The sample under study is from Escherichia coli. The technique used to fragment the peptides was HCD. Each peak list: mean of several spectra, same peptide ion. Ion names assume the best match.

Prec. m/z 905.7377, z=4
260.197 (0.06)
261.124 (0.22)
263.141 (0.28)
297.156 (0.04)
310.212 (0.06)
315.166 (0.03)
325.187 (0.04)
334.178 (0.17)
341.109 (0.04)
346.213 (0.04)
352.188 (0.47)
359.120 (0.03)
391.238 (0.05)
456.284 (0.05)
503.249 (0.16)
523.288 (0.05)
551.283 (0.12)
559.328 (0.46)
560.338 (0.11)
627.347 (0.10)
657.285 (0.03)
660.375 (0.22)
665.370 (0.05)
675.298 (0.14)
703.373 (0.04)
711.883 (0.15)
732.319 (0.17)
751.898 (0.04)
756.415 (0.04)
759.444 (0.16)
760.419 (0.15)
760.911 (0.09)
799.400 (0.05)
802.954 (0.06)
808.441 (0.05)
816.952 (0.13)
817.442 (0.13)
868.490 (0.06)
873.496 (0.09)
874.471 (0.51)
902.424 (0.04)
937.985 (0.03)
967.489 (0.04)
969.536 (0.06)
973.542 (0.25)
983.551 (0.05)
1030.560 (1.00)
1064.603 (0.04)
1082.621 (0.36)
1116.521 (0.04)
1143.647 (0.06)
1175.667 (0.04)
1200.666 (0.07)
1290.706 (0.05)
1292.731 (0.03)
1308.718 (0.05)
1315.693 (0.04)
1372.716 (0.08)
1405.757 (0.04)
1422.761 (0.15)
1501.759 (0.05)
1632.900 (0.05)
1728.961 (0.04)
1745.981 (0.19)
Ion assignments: y2 +LK at 260.197 | y3 +M at 391.238 | y5 +PA at 559.328 | y6 +T at 660.375 | y7 +V at 759.444 | y8 +D at 874.471 | y9 +V at 973.542 | y10 +G at 1030.560 | y11 +I at 1143.647 | y12 +G at 1200.666 | y13 +D at 1315.693 | y14 +G at 1372.716 | y15 +E at 1501.759 | y18 2+ +PYI at 937.985 | b4 at 456.284 | b9 at 983.551 | b10 +V at 1082.621 | b12 +PE at 1308.718 | b13 +N at 1422.761 | b13 2+ at 711.883 | b15 +PI at 1632.900 | b15 2+ at 816.952 | b16 +I at 1745.981 | b16 2+ at 873.496 | b3-H2O at 310.212 | b10-H2O at 1064.603 | b12-H2O at 1290.706 | b13-NH3 2+ at 703.373 | b14-NH3 2+ at 751.898 | b15-NH3 2+ at 808.441 | b16-NH3 at 1728.961 | internal PY at 261.124 | internal NPI at 325.187 | internal EGDG at 359.120 | internal PYIE at 503.249 | internal PENPI at 551.283 | internal PYIEGD at 675.298 | y5 isotope at 560.338 | b15 2+ isotope at 817.442
Sequence: ITLQN[Deamidated]GKLNVPENPIIPYIEGDGIGVDVTPAMLK (possible); alternatively ITLQNGKLN[Deamidated]VPENPIIPYIEGDGIGVDVTPAMLK (possible)
Same sequence; the site is what is uncertain.
Organism: Escherichia coli